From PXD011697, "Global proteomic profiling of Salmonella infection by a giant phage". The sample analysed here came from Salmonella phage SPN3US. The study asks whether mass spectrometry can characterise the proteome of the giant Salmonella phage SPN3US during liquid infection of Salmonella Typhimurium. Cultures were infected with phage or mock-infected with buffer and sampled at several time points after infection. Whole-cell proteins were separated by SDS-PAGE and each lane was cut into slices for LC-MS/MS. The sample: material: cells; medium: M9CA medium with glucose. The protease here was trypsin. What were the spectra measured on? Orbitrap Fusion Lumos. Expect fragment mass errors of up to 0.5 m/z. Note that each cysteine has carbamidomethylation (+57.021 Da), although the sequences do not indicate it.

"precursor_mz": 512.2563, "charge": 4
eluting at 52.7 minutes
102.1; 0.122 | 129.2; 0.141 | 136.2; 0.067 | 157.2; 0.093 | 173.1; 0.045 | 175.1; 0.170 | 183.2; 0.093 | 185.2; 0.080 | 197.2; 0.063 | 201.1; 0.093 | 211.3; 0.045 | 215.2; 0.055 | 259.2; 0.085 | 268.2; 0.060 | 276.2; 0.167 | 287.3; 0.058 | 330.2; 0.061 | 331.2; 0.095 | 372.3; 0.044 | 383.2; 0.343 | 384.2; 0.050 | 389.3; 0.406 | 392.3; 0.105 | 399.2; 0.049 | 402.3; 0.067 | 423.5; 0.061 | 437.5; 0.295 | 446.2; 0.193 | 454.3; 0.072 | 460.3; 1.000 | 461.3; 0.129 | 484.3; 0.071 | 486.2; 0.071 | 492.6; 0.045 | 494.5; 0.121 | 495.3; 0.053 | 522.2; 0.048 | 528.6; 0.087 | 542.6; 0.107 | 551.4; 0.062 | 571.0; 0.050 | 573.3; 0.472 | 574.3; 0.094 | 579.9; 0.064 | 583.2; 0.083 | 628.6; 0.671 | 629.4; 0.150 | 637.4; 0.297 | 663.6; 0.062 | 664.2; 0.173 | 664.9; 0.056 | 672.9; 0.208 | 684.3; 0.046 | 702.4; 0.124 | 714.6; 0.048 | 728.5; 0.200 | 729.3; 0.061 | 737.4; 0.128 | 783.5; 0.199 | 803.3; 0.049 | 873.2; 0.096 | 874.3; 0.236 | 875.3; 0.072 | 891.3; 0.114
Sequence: QGTHDSHGAPLGDAEIALTR (99%)
Molecular formula: C85H136N28O31
Error: +1.7 ppm
Bond coverage: 10 of 19
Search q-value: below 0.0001
Neutral mass: 2044.996 Da
Marked peaks: y1-H2O (157.2); y1 (175.1); a3 or y2-NH3 (259.2); y2 (276.2); y3-NH3 (372.3); y3 (389.3); b9++ (446.2); y4 (460.3); y4 isotope (461.3); b5-NH3 (522.2); b11++ (551.4); y5 (573.3); y5 isotope (574.3); b12++ (579.9); b13++ (637.4); b14++ (672.9); y6-H2O (684.3); y6 (702.4); b15-H2O++ (728.5); b15++ (737.4); b9-NH3 (874.3); b9-NH3 isotope (875.3); b9 (891.3)